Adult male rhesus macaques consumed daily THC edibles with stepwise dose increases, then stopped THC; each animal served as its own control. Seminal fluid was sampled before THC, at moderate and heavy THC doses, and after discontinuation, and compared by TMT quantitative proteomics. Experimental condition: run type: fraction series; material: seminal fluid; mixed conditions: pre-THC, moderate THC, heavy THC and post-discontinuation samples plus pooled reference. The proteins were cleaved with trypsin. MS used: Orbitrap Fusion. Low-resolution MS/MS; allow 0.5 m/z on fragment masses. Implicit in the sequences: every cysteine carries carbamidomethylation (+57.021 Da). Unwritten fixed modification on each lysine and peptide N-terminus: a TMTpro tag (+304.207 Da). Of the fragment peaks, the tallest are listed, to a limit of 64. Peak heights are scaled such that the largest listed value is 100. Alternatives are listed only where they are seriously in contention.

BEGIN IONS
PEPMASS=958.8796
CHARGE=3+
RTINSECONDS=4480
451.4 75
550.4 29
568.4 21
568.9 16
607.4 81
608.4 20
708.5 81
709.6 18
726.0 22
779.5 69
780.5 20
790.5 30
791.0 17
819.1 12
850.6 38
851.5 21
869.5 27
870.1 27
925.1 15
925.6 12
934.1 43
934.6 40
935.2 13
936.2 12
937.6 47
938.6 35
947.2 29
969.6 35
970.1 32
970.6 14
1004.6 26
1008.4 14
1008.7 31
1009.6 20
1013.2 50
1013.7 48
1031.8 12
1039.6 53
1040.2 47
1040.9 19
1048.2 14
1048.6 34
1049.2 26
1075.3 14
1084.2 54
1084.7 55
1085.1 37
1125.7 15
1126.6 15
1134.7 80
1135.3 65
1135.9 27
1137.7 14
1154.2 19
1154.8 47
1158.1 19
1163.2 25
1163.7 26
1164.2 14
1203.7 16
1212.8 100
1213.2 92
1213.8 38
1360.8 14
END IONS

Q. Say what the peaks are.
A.
  451.4 y1
  550.4 y2
  568.4 b5^2
  607.4 y3
  608.4 y3 isotope
  708.5 y4
  726.0 b8^2
  779.5 y5
  790.5 b9^2 or b2-18
  819.1 b10^2
  850.6 y6
  851.5 y6 isotope
  869.5 b11^2
  925.1 b12-18^2
  934.1 b12^2
  937.6 y7
  938.6 y7 isotope
  969.6 b13^2
  1008.7 y8
  1009.6 y8 isotope
  1013.2 b14^2
  1048.6 b15^2
  1075.3 b16-18^2
  1084.2 b16^2
  1125.7 b17-18^2
  1134.7 b17^2
  1137.7 y9
  1154.2 b18-18^2
  1163.2 b18^2
  1203.7 b19-18^2
  1212.8 b19^2

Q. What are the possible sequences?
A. KAVLDVSEEGTEASAATGVK
Assignment confidence: 99%
Runners-up: n/a